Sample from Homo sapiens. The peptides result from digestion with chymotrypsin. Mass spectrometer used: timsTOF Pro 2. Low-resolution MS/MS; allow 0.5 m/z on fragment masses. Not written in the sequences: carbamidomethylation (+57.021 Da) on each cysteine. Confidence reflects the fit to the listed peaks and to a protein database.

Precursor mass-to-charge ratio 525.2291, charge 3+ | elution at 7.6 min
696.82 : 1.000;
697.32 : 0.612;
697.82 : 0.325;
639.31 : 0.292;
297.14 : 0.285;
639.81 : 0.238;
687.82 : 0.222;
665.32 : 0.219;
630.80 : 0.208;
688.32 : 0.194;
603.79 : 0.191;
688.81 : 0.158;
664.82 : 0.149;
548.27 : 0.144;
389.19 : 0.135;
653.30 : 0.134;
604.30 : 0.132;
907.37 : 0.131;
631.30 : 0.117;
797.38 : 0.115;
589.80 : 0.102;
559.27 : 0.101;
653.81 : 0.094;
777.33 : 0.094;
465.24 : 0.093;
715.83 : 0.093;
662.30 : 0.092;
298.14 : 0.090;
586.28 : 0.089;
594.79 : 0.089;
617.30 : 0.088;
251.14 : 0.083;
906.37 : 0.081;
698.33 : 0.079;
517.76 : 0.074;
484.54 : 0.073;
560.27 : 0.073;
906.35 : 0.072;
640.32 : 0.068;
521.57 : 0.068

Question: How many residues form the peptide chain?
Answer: The peptide is 14 residues long.

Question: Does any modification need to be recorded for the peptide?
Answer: Yes, it bears oxidation on M5.

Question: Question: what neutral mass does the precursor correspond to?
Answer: 1572.665 Da, calculated as (m/z − 1.00728) × 3.

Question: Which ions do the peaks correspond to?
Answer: 297.14 (y2 +DY) | 797.38 (y7) | 548.27 (b5) | 662.30 (b6 +N) | 777.33 (b7 +D) | 389.19 (b7++) | 906.37 (b8 +E) | 517.76 (b9++ +K) | 603.79 (b11++ +TA) | 639.31 (b12++ +A) | 696.82 (b13++ +D) | 559.27 (b10-H2O++) | 594.79 (b11-H2O++) | 687.82 (b13-H2O++)

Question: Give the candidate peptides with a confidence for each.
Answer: SGKQM(+15.99)NDEKTAADY
Confidence: 99%

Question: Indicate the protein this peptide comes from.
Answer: Ubiquitin-like protein NEDD8 (NEDD8, Q15843), residues 46 to 59.

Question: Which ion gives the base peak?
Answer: m/z 696.82, ion b13++, the first 13 residues (SGKQMNDEKTAAD), charge 2+.